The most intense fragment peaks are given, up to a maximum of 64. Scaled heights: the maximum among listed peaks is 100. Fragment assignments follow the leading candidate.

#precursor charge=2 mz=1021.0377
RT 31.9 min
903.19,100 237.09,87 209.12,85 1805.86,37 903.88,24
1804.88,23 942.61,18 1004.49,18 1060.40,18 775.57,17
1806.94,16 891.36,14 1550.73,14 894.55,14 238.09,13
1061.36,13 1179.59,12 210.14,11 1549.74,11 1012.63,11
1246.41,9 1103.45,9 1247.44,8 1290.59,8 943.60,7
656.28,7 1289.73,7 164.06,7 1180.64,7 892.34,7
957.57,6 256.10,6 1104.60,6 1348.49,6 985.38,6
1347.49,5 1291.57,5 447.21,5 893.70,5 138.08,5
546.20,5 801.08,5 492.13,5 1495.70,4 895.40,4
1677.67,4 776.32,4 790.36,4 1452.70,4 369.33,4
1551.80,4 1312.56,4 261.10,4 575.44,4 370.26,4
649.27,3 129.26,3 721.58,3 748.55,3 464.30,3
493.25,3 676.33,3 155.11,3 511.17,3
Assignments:
y16 2+ 903.19
b2 237.09
a2 209.12
y16 1804.88
y9 1004.49
y13 2+ 775.57
y8 891.36
y13 1549.74
y10 1103.45
y11 1289.73
y8 13C 892.34
y10 13C 1104.60
b12-H2O 1347.49
b5 492.13
y7 790.36
y12 1452.70
y5 575.44
a5 464.30
y6 676.33
Putative peptide: HVPGTPYWVITNTNTGRK (prob. 0.99)
Modifications: none
Molecular formula: C92H141N27O26
Theoretical neutral mass: 2040.0541 Da
Mass error: +3.3 ppm
Share of listed intensity explained: 53%
Backbone bonds with an ion: 10 of 17
Precursor neutral mass: 2040.061 Da
Order not shown by the fragments: H1-V2, P3-T5, N14-K18

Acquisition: Digestion: trypsin. Instrument = Orbitrap Fusion; fragmentation = HCD. Fragment masses are of low resolution, good to about 0.5 m/z.